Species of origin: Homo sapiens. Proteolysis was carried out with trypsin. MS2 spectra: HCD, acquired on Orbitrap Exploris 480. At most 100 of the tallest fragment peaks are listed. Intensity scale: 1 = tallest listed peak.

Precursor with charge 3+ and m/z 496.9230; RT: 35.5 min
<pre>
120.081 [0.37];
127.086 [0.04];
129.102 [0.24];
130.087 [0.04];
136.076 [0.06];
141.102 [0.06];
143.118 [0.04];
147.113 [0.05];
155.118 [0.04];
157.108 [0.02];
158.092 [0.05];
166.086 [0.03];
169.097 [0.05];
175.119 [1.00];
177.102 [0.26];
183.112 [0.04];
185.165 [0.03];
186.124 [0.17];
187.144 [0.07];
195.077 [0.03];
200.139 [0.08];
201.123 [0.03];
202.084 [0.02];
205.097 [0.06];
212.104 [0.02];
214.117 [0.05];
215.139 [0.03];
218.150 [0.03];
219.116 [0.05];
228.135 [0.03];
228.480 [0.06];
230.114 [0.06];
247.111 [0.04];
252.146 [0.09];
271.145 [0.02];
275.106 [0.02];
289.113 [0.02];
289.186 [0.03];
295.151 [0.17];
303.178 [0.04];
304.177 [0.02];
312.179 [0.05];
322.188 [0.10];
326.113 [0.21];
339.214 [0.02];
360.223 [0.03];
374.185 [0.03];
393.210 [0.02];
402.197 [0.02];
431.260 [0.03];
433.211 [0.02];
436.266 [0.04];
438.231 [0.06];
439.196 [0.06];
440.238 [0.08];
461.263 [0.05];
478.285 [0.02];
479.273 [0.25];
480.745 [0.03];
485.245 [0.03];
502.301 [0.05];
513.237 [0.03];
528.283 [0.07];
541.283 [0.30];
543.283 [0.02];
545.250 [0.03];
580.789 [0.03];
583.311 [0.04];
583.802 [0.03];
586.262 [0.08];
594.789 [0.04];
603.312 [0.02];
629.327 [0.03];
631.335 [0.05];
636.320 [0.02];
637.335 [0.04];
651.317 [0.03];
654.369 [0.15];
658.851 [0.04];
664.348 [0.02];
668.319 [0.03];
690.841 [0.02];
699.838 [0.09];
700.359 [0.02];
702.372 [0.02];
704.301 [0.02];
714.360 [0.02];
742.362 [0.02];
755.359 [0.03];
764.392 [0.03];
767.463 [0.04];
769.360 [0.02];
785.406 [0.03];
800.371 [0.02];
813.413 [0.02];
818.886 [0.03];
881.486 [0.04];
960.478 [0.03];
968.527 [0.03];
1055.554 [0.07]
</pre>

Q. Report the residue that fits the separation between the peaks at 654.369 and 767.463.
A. A gap of 113.094 fits leucine or isoleucine (L/I), residue mass 113.084.

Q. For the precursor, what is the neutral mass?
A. The m/z less the proton mass (1.00728), all multiplied by 3, is 1487.747 Da.

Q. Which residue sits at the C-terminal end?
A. Arginine, R.

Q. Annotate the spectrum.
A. {"175.119": "y1", "303.178": "y2", "440.238": "y3", "541.283": "y4", "271.145": "y4^2", "654.369": "y5", "767.463": "y6", "881.486": "y7", "968.527": "y8", "1055.554": "y9", "528.283": "y9^2", "205.097": "b2", "157.108": "y1-18", "158.092": "y1-17", "637.335": "y5-17", "583.311": "y10-18^2", "583.802": "y10-17^2", "704.301": "b7-18", "177.102": "a2", "187.144": "IT-28 internal", "200.139": "NL-28 internal", "202.084": "SN internal", "212.104": "TQ-18 internal", "215.139": "IT internal", "228.135": "NL internal", "230.114": "TQ internal", "289.113": "SSN internal", "402.197": "SSNL internal", "120.081": "imm F"}

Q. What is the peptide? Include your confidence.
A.
1) GFTQSSNLITHQR	0.99
Probable co-eluting peptide: IKVAEDEAEAAAAAK (3+), giving y1 147.113, y2 218.150, y3 289.186, y4 360.223, y5 431.260, y6 502.301, b7 785.406